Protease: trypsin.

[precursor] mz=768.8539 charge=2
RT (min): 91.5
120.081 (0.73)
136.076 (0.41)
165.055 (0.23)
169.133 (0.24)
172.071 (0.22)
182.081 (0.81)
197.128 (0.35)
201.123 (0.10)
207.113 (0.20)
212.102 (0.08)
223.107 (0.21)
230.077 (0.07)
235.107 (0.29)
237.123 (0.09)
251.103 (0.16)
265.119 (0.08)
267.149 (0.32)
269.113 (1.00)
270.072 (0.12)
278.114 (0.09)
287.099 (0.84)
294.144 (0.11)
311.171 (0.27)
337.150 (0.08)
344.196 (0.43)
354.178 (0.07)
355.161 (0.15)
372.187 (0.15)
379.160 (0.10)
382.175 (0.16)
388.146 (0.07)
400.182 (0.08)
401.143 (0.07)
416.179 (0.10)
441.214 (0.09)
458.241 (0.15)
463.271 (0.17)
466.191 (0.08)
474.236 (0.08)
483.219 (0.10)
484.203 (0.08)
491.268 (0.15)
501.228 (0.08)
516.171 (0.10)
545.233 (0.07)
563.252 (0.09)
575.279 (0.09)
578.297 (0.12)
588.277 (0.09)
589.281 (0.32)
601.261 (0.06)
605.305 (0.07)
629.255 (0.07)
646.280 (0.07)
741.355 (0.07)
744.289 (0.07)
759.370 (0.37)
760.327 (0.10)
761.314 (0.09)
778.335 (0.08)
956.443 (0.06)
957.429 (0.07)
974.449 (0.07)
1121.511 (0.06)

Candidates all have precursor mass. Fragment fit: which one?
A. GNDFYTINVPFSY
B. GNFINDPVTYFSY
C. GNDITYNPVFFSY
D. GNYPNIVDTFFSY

C fits best.

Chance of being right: 0.99
Labelled peaks:
182.081 → y1
269.113 → y2
416.179 → y3
563.252 → y4
759.370 → y6
172.071 → b2
287.099 → b3
400.182 → b4
501.228 → b5
778.335 → b7
974.449 → b9
251.103 → y2-H2O
545.233 → y4-H2O
741.355 → y6-H2O
270.072 → b3-NH3
382.175 → b4-H2O
483.219 → b5-H2O
484.203 → b5-NH3
646.280 → b6-H2O
761.314 → b7-NH3
956.443 → b9-H2O
957.429 → b9-NH3
372.187 → a4
169.133 → int(PV-CO)
197.128 → int(PV)
207.113 → int(FS-CO)
212.102 → int(NP)
230.077 → int(ND)
235.107 → int(FS)
237.123 → int(TY-CO)
265.119 → int(TY)
278.114 → int(YN)
311.171 → int(NPV)
344.196 → int(PVF)
379.160 → int(TYN)
458.241 → int(NPVF)
474.236 → int(YNPV)
491.268 → int(PVFF)
578.297 → int(PVFFS)
120.081 → Imm-F
136.076 → Imm-Y